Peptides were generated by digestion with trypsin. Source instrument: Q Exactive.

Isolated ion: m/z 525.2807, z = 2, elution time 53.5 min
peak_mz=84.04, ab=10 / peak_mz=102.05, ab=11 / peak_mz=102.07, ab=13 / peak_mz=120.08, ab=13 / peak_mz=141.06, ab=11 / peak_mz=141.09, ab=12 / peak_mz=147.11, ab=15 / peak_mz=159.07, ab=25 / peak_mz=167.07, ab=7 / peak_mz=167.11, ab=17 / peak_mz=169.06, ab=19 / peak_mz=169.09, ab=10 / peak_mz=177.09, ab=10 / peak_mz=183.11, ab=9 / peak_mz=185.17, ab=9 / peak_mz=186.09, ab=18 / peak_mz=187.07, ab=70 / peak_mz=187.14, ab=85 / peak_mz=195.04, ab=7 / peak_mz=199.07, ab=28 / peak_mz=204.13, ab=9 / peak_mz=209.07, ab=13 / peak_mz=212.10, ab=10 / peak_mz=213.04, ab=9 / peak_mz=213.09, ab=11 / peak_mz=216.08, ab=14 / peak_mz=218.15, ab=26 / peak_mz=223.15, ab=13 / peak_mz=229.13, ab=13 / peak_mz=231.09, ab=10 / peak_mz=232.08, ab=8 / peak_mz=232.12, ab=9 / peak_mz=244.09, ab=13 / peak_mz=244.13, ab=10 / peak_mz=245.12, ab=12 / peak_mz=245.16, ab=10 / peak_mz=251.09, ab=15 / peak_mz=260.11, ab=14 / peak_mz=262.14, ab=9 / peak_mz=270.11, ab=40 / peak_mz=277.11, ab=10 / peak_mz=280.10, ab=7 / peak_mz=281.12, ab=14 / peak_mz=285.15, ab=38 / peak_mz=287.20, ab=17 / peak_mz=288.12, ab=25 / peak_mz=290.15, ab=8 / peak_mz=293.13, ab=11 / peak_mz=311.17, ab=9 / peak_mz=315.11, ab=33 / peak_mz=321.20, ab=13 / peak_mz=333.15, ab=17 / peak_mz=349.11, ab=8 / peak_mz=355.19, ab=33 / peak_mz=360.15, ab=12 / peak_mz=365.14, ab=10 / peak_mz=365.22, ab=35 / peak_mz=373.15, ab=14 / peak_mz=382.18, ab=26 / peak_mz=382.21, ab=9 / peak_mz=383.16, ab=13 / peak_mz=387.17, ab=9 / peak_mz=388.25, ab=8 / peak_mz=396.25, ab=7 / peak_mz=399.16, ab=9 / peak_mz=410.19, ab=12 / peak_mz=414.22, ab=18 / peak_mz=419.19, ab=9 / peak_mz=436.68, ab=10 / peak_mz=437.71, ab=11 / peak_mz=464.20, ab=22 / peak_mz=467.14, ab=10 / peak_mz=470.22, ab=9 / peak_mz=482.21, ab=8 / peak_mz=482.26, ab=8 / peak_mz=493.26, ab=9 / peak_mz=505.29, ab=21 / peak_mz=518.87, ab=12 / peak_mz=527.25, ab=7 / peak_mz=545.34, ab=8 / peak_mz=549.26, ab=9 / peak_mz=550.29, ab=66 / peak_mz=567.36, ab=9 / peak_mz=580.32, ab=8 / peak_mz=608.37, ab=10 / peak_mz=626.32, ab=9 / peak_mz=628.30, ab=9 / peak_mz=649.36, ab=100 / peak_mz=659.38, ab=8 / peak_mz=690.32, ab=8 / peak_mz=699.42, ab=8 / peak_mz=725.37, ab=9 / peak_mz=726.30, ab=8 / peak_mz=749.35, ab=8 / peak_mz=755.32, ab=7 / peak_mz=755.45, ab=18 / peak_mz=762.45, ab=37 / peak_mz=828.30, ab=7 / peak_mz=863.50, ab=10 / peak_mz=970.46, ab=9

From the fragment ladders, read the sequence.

Precursor m/z 525.2807 at 2+ works out to 1048.547 Da neutral mass.

y ions read from the C-terminal end; the starting point is water plus a proton (19.018):
y1 147.11: +128.09 = K
y2 218.15: +71.04 = A
y3 365.22: +147.07 = F
y5 550.29: +185.07 = a gap that may be A + N, or G + Q (this step gives no order)
y6 649.36: +99.07 = V
y7 762.45: +113.09 = L/I
y8 863.50: +101.05 = T
Remaining mass between the last y ion and MH+: 186.05 = a gap that may be A + D, or E + G (this step gives no order)

b series, N-terminal end first, starting from the mass of a proton (1.007):
b? 187.07: +186.06 = a gap that may be W, or A + D, or E + G (this step gives no order)
b? 288.12: +101.05 = T

Partial sequence: [186.06 Da]TLV[185.07 Da]FAK. L stands for leucine or isoleucine, which have the same mass.

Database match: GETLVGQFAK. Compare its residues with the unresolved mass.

186.06 = GE (calculated 186.064)
185.07 = GQ (calculated 185.080)
The whole peptide comes to 1048.555 Da, against 1048.547 measured.

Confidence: very strong
Ions assigned: 120.08: immonium F, 147.11: y1, 169.06: b2-H2O, 187.07: b2, 218.15: y2, 270.11: b3-H2O, 285.15: int VGQ, 288.12: b3, 365.22: y3, 482.26: b5-H2O, 550.29: y5, 649.36: y6, 762.45: y7, 863.50: y8